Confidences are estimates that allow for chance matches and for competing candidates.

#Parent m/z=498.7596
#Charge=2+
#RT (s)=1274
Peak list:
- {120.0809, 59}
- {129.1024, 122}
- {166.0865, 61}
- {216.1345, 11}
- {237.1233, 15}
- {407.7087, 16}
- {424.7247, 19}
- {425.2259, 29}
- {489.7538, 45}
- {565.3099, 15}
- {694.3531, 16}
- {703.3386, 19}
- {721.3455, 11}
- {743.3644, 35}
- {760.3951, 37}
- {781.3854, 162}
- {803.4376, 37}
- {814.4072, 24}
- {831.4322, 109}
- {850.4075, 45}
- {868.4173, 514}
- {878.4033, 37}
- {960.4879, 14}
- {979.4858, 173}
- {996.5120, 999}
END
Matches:
  KSSERTAAF (prob. 99%)
Chemical formula: C42H69N13O15; Error: +1.0 ppm
Fragment ions: 120.0809 F immonium; 166.0865 y1; 216.1345 b2; 237.1233 y2; 407.7087 b8-NH3^2+; 489.7538 precursor-H2O^2+; 565.3099 y5; 694.3531 y6; 743.3644 b7-NH3; 760.3951 b7; 781.3854 y7; 803.4376 a8; 814.4072 b8-NH3; 831.4322 b8; 850.4075 y8-H2O; 868.4173 y8; 996.5120 precursor

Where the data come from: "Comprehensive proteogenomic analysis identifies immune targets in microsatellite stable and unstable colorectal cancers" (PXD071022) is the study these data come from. Derived from Homo sapiens. Sample conditions: material: primary tumor tissue (colon); clinical group: colorectal adenocarcinoma; extract: HLA class I peptides (W6/32 immunoprecipitation). Measurement was carried out with no protease digestion. Data were collected on Orbitrap Ascend.